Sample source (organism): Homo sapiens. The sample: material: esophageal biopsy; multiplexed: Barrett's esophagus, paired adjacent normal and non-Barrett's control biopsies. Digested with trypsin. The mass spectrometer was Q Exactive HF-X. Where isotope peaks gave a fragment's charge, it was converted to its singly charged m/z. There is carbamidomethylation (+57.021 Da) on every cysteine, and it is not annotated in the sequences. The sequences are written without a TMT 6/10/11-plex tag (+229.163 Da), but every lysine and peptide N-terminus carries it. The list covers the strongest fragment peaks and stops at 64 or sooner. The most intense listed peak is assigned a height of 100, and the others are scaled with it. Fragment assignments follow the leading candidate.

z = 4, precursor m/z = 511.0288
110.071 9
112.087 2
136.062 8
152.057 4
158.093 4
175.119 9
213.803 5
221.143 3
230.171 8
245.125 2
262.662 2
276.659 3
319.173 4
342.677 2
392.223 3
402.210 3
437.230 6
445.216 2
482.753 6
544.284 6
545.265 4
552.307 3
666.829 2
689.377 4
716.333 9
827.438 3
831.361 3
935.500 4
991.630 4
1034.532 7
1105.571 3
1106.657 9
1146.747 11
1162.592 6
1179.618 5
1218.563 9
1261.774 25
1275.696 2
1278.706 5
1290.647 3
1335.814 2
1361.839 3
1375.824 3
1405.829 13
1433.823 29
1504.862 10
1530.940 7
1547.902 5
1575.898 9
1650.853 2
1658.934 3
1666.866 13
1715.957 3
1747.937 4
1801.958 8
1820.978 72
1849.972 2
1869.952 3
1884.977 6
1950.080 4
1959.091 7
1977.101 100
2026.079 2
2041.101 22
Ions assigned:
y1 +R 175.119
y3 +GS 319.173
b4 1146.747
b5 +D 1261.774
b7 +GD 1433.823
b8 +A 1504.862
b9 +A 1575.898
y1-NH3 158.093
y2-NH3 245.125
y4-CH4SO 402.210
y6-CH4SO 544.284
y8-CH4SO 716.333
y9-CH4SO 831.361
b10-CH4SO 1658.934
b11-CH4SO 1715.957
b12-NH3 1849.972
a7 1405.829
a9 1547.902
prec 2041.101
Imm-R-NH3 112.087
whole tag 230.171
Best hit: SKKDDGDAAM[+15.9949]GSR, near certain, 99%
Monoisotopic mass: 2040.0878 Da | Error: -0.9 ppm | Intensity explained: 33% | Bond coverage: 7 of 12 | Source protein: Enhancer of mRNA-decapping protein 4 (EDC4, Q6P2E9) | Residues: 925-937 | Organism: Homo sapiens | Precursor neutral mass: 2040.086 Da